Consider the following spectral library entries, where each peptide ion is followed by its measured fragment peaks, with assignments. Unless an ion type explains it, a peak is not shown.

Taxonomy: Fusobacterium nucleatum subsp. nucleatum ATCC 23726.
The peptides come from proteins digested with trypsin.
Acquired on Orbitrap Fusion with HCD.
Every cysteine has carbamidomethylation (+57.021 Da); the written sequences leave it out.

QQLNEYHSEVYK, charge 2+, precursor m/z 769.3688
129.102   36 (y_1-H2O)
130.086   16 (y_1-NH3)
136.076   100 (Y immonium)
147.113   33 (y_1)
201.124   21 (internal-EV-CO)
228.135   11 (internal-LN)
229.119   16 (internal-EV)
239.114   18 (b_2-H2O)
240.098   32 (b_2-NH3)
244.093   13 (internal-NE)
257.125   13 (b_2)
263.140   8 (internal-VY)
292.166   6 (y_2-H2O)
310.177   37 (y_2)
352.199   7 (b_3-H2O)
353.183   8 (b_3-NH3)
409.246   9 (y_3)
448.209   7 (b_7-H2O²⁺)
453.211   11 (internal-HSEV)
538.288   8 (y_4)
556.245   16 (b_9-H2O²⁺)
595.284   9 (b_5-H2O)
596.271   13 (b_5-NH3)
625.321   16 (y_5)
758.351   10 (b_6-H2O)
760.364   7 (prec-H2O²⁺)
760.863   7 (prec-NH3²⁺)
762.382   22 (y_6)
925.445   14 (y_7)
1054.485   8 (y_8)
1111.487   7 (b_9-H2O)
1112.471   14 (b_9-NH3)
1168.531   12 (y_9)
1211.545   6 (b_10-NH3)
1281.619   12 (y_10)
How sure: confident, 99%

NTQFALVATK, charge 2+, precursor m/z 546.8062
120.081   17 (F immonium)
129.102   63 (y_1-H2O)
130.086   33 (y_1-NH3)
147.113   63 (y_1)
157.134   79 (internal-AL-CO)
185.129   43 (internal-AL)
188.103   68 (a_2)
198.088   31 (b_2-H2O)
216.098   46 (b_2)
219.113   27 (internal-FA)
230.114   19 (internal-TQ)
230.150   16 (y_2-H2O)
248.161   71 (y_2)
276.135   15 (internal-QF)
284.197   29 (internal-ALV)
301.188   12 (y_3-H2O)
319.198   100 (y_3)
326.147   25 (b_3-H2O)
327.131   14 (b_3-NH3)
332.198   40 (internal-FAL)
344.157   15 (b_3)
347.172   27 (internal-QFA)
355.235   11 (internal-ALVA)
418.267   64 (y_4)
430.256   16 (y_8-H2O²⁺)
431.265   12 (internal-FALV)
460.257   11 (internal-QFAL)
531.351   43 (y_5)
602.388   78 (y_6)
749.457   85 (y_7)
860.490   27 (y_8-NH3)
877.514   19 (y_8)
How sure: confident, 99%